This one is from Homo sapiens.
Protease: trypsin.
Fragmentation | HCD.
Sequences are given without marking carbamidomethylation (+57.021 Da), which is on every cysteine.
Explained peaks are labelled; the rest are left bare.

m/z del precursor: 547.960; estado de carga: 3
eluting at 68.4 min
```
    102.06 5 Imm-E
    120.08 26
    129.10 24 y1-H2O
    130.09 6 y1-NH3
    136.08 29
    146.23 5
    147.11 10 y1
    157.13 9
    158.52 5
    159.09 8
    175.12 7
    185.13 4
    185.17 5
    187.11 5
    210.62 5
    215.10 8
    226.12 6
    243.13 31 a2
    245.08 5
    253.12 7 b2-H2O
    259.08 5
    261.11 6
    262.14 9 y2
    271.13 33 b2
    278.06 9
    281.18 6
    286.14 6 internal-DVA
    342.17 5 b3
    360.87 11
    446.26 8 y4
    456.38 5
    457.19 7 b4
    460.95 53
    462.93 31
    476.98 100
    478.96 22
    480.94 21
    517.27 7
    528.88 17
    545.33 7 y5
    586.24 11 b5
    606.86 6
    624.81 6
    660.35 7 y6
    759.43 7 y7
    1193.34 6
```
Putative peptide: (ac)-DLADELALVDVALDK
Certainty: 99%
Chemical formula: C72H120N16O27
Monoisotopic mass: 1640.8509 Da
Share of listed intensity explained: 30%
Taxon: Homo sapiens
Observed mass: 1640.858 Da
Order not fixed by the main ion series: D1-L2, L6-L8, A12-L13